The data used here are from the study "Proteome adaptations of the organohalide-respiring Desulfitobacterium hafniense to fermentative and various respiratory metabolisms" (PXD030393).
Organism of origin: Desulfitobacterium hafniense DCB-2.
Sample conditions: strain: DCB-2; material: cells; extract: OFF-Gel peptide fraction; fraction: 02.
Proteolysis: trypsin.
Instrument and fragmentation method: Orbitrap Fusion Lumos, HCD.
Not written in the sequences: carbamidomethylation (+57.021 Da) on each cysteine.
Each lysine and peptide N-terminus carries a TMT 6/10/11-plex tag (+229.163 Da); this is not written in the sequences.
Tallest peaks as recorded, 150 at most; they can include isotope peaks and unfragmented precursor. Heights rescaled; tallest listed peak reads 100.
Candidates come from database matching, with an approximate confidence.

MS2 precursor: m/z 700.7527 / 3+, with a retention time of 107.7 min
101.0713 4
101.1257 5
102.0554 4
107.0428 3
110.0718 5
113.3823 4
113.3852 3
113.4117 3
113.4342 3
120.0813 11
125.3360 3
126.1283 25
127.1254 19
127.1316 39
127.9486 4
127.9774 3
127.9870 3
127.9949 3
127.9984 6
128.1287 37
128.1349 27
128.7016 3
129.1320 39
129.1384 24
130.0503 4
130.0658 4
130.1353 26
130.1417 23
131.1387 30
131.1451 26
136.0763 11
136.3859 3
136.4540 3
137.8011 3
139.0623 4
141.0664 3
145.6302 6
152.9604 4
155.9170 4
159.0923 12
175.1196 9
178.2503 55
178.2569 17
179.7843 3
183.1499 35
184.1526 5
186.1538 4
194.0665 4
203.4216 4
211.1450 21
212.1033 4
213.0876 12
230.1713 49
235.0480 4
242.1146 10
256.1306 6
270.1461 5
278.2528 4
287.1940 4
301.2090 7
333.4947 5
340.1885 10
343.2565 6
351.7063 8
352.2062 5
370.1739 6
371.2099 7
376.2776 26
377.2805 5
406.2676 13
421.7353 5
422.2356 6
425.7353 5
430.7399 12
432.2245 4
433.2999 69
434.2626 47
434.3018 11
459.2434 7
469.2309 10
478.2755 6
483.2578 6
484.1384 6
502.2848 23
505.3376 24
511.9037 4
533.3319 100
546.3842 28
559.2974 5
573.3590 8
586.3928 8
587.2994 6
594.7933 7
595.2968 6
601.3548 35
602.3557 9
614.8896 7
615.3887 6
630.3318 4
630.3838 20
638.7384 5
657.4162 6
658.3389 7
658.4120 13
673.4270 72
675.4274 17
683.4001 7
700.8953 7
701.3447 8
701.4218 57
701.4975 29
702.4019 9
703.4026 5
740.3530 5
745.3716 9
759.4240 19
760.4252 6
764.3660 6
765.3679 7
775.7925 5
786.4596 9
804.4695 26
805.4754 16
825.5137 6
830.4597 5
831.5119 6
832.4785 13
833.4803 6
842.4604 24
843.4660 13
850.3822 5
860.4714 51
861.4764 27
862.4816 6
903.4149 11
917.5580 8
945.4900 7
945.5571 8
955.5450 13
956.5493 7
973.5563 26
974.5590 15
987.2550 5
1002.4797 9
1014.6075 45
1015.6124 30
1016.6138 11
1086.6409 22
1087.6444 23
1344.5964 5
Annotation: {"376.28": "y1", "433.30": "y2", "546.38": "y3", "675.43": "y4", "804.47": "y5", "917.56": "y6", "1014.61": "y7", "301.21": "b1", "502.28": "b3", "601.35": "b4", "702.40": "b5", "759.42": "b6", "860.47": "b7", "973.56": "b8", "1086.64": "b9", "657.42": "y4-H2O", "786.46": "y5-H2O", "842.46": "b7-H2O", "955.55": "b8-H2O", "573.36": "a4", "832.48": "a7", "945.56": "a8", "340.19": "int. PIE", "469.23": "int. PIEE", "102.06": "Imm-E", "230.17": "intact tag", "126.13": "reporter ion", "127.13": "reporter ion", "127.13": "reporter ion", "128.13": "reporter ion", "128.13": "reporter ion", "129.13": "reporter ion", "129.14": "reporter ion", "130.14": "reporter ion", "130.14": "reporter ion", "131.14": "reporter ion", "131.15": "reporter ion", "377.28": "y1 M+1", "434.30": "y2 M+1", "602.36": "b4 M+1", "703.40": "b5 M+1", "760.43": "b6 M+1", "805.48": "y5 M+1", "833.48": "a7 M+1", "843.47": "b7-H2O M+1", "861.48": "b7 M+1", "862.48": "b7 M+2", "956.55": "b8-H2O M+1", "974.56": "b8 M+1", "1015.61": "y7 M+1", "1016.61": "y7 M+2", "1087.64": "b9 M+1"}
Best hit: ASNVTGTLLPIEEIGK
How sure: 99%
Molecular formula: C88[13C]8H164N20[15N]2O29 | Error: +5.7 ppm | Explained intensity: 52% | Source protein: cysteine desulfurase (Dhaf_1219, B8G161) | Organism: Desulfitobacterium hafniense | Measured neutral mass: 2099.236 Da | Residues the ladder does not order: S2-N3